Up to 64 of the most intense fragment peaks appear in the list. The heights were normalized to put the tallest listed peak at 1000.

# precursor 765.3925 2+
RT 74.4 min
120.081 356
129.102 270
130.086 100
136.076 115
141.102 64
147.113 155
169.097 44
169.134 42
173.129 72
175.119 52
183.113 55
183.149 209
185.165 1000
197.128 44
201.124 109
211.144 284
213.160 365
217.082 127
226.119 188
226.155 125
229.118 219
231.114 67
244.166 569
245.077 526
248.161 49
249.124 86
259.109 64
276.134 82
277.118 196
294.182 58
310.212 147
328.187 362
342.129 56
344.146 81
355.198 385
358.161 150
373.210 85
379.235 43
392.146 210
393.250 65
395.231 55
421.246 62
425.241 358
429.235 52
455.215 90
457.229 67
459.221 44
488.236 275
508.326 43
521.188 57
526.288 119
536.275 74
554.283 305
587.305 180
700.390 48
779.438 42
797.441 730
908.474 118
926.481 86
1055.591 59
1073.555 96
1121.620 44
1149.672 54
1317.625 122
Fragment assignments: {"147.113": "y1", "244.166": "y2", "373.210": "y3", "488.236": "y4", "587.305": "y5", "700.390": "y6", "797.441": "y7", "926.481": "y8", "1073.555": "y9", "1317.625": "y11", "213.160": "b2", "328.187": "b3", "457.229": "b4", "129.102": "y1-H2O", "130.086": "y1-NH3", "226.155": "y2-H2O", "355.198": "y3-H2O", "779.438": "y7-H2O", "908.474": "y8-H2O", "185.165": "a2", "429.235": "a4", "183.149": "int(PL-CO)", "201.124": "int(LD-CO)", "211.144": "int(PL)", "217.082": "int(DE-CO)", "229.118": "int(LD)", "245.077": "int(DE)", "249.124": "int(EF-CO)", "259.109": "int(EF-H2O)", "277.118": "int(EF)", "310.212": "int(PLV)", "342.129": "int(DEP)", "344.146": "int(VDE)", "358.161": "int(LDE)", "392.146": "int(DEF)", "425.241": "int(PLVD)", "521.188": "int(DEFQ[+0.9840])", "554.283": "int(PLVDE)", "120.081": "imm. F"}
Suggested sequence: VLDEFQ[+0.9840]PLVDEPK (prob. 0.99)
Calculated monoisotopic mass: 1528.7661 Da; Precursor mass error: +2.8 ppm; Share of listed intensity explained: 84%; Observed mass: 1528.770 Da

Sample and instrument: The protein sample was treated with trypsin for digestion. MS2 spectra: HCD, acquired on Q Exactive.